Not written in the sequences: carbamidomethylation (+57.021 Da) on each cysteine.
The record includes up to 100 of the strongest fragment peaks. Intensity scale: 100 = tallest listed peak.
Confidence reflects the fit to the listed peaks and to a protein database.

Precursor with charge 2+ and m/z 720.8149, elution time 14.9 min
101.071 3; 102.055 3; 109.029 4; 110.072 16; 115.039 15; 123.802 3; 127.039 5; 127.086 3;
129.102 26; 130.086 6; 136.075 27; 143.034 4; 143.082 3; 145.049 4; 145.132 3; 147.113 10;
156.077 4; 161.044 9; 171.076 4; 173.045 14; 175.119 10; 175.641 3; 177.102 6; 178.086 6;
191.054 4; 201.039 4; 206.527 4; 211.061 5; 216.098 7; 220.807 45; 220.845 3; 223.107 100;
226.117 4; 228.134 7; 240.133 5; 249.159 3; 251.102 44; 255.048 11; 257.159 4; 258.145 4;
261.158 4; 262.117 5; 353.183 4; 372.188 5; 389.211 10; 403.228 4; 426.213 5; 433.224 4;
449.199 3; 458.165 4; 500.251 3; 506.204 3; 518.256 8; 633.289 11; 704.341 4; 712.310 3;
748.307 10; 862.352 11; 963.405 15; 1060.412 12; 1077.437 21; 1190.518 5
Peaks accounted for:
147.113  y1
389.211  y3
518.256  y4
633.289  y5
748.307  y6
862.352  y7
963.405  y8
1077.437  y9
1190.518  y10
251.102  b2
129.102  y1-H2O
130.086  y1-NH3
257.159  y2-H2O
258.145  y2-NH3
372.188  y3-NH3
500.251  y4-H2O
1060.412  y9-NH3
223.107  a2
712.310  p-NH3^2+
216.098  internal-NT
228.134  internal-IN
101.071  imm. Q
102.055  imm. E
136.075  imm. Y
Match: SYINTNDDENQK
Confidence in the match: high, 99%
Alternatives: n/a
Modifications: none; Molecular formula: C58H89N17O26; Precursor error: -0.8 ppm; Matched intensity: 59%; Bond coverage: 9 of 11; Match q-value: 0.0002; Taxon: Plasmodium falciparum; Order not shown by the fragments: S1-Y2, N10-Q11

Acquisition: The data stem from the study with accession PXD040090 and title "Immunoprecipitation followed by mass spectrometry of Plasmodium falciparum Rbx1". The sample was taken from Plasmodium falciparum 3D7. Recorded for this sample: treatment: Myc-Trap immunoprecipitation; extract: anti-Myc immunoprecipitate eluate. Cleavage enzyme: trypsin. For these measurements the instrument was Q Exactive HF and fragmentation was done by HCD.